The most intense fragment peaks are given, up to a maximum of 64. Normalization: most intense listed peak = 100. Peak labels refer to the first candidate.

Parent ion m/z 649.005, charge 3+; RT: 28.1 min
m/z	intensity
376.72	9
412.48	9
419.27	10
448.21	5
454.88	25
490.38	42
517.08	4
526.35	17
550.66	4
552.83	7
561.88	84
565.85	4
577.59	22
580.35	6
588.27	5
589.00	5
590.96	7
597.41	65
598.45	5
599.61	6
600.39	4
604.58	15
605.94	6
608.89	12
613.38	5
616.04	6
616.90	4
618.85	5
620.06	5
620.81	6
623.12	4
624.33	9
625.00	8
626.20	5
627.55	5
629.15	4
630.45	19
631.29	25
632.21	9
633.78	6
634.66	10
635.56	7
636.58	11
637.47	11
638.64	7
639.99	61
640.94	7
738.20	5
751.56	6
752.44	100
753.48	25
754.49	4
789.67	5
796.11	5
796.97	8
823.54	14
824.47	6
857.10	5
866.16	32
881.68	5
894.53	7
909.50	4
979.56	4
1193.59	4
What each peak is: 376.72 [y7++]; 412.48 [y4+ or y8++]; 526.35 [b11++]; 561.88 [b12++]; 597.41 [b13++]; 618.85 [y13++]; 752.44 [y7+]; 823.54 [y8+]; 824.47 [y8+ 13C]; 866.16 [y18++]; 894.53 [y9+]; 909.50 [b9+]; 1193.59 [b13+]
Putative IDs:
1. TLPQAPTEAAAAAPQDPAPK	0.90
Molecular formula: C85H137N23O29 | Monoisotopic mass: 1943.9953 Da | Intensity explained: 42% | Bond coverage: 6 of 19 | Protein: Y-box-binding protein 3 (YBX3, P16989) | Location: 14-33 | Organism: Homo sapiens | Measured neutral mass: 1943.993 Da | Peptide ends: one end was not made by the enzyme | Order not fixed by the main ion series: T1-L2, P3-T7, E8-A9, P14-K20

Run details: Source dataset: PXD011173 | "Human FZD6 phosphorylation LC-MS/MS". Taxon: Homo sapiens. Anti-GFP pull-down of FZD6-GFP, reduction/alkylation, trypsin digestion, TiO2 phosphopeptide enrichment; nanoAcquity UPLC BEH130 C18, LTQ-Orbitrap Velos, positive mode, top-20 data-dependent CID. Proteolytic enzyme: trypsin. Precursors were fragmented using CID; instrument: LTQ Orbitrap Velos. Expect fragment mass errors of up to 0.5 m/z.